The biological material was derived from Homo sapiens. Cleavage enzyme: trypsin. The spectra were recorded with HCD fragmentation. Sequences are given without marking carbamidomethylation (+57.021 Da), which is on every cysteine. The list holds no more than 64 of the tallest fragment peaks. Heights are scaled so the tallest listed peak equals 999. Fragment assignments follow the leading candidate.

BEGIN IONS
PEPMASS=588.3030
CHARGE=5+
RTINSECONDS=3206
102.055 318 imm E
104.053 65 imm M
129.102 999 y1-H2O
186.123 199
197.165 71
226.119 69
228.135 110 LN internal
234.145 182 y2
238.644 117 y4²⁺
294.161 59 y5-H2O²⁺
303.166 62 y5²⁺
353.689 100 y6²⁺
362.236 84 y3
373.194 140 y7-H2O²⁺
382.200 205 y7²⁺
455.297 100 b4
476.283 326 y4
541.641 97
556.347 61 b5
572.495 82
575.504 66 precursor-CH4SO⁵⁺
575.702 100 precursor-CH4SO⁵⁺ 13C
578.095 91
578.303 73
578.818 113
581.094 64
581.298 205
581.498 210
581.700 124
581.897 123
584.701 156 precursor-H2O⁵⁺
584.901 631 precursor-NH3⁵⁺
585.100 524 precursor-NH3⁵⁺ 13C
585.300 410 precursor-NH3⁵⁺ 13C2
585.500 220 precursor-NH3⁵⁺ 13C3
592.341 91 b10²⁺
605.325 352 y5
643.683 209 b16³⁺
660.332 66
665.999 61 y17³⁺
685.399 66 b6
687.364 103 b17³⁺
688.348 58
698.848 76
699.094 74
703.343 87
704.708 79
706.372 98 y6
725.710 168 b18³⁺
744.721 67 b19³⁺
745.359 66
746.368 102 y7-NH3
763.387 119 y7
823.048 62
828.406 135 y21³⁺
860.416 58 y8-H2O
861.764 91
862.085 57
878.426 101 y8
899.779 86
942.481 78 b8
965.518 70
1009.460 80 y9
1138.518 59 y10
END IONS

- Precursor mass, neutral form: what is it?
  It is 2936.479 Da, since (m/z − 1.00728) × 5 gives that value.

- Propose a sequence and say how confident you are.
  KLNVTEQEKIDKLM[Oxidation]IEMDGTENKSK, probability 98%

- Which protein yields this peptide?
  Alpha-enolase (ENO1, P06733), residues 81 to 105.